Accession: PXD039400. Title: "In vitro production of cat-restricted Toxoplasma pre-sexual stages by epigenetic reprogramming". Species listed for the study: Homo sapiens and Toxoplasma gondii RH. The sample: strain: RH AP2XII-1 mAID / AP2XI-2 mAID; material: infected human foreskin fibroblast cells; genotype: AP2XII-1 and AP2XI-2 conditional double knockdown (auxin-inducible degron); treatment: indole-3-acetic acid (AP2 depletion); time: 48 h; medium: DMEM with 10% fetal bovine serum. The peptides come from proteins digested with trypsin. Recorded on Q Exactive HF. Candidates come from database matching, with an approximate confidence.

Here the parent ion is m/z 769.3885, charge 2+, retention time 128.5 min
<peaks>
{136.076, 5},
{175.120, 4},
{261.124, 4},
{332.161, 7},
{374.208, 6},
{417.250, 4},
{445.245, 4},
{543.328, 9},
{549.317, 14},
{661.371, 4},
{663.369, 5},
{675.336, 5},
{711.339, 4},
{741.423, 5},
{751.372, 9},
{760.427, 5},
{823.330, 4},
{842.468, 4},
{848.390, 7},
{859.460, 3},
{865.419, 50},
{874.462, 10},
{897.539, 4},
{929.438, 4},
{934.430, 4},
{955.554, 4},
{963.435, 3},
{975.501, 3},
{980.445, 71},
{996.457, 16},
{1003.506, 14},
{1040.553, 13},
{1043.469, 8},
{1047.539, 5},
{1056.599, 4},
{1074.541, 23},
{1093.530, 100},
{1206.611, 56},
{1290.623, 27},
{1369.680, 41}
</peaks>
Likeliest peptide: APYLLDNSDVQFR - 0.99
Chemical formula: C69H104N18O22
Precursor error: +3.4 ppm
Matched intensity: 67%
Cleavages seen: 8 of 12
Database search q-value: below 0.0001
Precursor neutral mass: 1536.762 Da
Order not shown by the fragments: A1-P2, S8-D9, V10-F12
Annotation: 136.076 [Imm-Y], 175.120 [y1], 261.124 [internal PY], 332.161 [b3], 374.208 [internal PYL], 417.250 [a4], 445.245 [b4], 549.317 [y4], 751.372 [y6], 848.390 [y7-NH3], 865.419 [y7], 980.445 [y8], 1093.530 [y9], 1206.611 [y10], 1369.680 [y11]